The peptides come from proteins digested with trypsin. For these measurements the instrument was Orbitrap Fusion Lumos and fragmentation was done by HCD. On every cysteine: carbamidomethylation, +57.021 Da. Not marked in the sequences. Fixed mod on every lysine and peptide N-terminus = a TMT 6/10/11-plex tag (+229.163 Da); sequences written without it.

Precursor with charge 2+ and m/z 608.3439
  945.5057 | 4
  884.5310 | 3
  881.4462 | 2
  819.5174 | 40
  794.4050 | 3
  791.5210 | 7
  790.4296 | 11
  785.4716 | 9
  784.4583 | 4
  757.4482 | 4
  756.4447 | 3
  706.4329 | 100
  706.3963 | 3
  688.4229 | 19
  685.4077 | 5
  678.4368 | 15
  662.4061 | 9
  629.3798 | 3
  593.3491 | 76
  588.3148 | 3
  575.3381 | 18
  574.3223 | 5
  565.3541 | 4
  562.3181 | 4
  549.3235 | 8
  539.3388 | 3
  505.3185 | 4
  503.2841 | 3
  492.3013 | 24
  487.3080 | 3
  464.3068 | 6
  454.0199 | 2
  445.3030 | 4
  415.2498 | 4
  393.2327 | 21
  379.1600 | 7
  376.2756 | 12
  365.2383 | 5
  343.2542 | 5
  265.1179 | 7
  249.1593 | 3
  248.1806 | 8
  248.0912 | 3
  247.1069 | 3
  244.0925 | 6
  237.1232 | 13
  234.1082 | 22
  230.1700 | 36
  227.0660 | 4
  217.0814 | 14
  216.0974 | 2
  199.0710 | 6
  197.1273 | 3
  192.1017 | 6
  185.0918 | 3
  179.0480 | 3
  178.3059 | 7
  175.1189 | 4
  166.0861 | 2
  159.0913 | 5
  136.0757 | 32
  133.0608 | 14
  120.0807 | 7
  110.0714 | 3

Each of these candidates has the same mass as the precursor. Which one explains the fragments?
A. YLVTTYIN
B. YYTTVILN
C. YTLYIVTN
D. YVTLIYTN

D.

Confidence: 0.99
Peak labels:
* 133.06 = y(1)
* 234.11 = y(2)
* 393.23 = b(1)
* 492.30 = b(2)
* 593.35 = b(3)
* 706.43 = b(4)
* 819.52 = b(5)
* 216.10 = y(2)-H2O
* 217.08 = y(2)-NH3
* 379.16 = y(3)-H2O
* 575.34 = b(3)-H2O
* 688.42 = b(4)-H2O
* 365.24 = a(1)
* 464.31 = a(2)
* 565.35 = a(3)
* 678.44 = a(4)
* 791.52 = a(5)
* 237.12 = internal YT-CO
* 247.11 = internal YT-H2O
* 265.12 = internal YT
* 136.08 = immonium Y
* 230.17 = tag ion